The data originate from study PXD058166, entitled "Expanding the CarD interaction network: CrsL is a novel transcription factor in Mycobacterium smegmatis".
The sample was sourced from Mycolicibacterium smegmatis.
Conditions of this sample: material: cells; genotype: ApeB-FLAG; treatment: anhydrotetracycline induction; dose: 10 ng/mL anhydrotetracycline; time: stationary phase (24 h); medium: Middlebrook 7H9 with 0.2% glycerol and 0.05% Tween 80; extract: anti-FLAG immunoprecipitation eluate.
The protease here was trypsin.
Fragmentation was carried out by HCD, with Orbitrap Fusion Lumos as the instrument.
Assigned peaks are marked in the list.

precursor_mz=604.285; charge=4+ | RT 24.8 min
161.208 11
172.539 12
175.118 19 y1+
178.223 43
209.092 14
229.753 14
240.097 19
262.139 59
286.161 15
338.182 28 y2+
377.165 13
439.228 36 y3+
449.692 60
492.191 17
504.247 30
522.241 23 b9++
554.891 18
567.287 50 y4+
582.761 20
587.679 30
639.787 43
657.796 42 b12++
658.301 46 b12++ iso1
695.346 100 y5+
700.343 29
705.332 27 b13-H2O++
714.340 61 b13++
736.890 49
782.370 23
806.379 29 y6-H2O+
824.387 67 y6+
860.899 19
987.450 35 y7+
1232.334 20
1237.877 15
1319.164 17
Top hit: TKVC(+57.02)SHLGC(+57.02)PSSLYEQQTYR
Posterior probability: 90%
Modified residues: carbamidomethylation on C4 and carbamidomethylation on C9 | Chemical formula: C102H160N30O34S2 | Theoretical neutral mass: 2413.1155 Da | Intensity explained: 49% | Cleavages seen: 9 of 19 | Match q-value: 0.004 | Observed mass: 2413.111 Da | Order taken from the database: T1-C9, P10-S12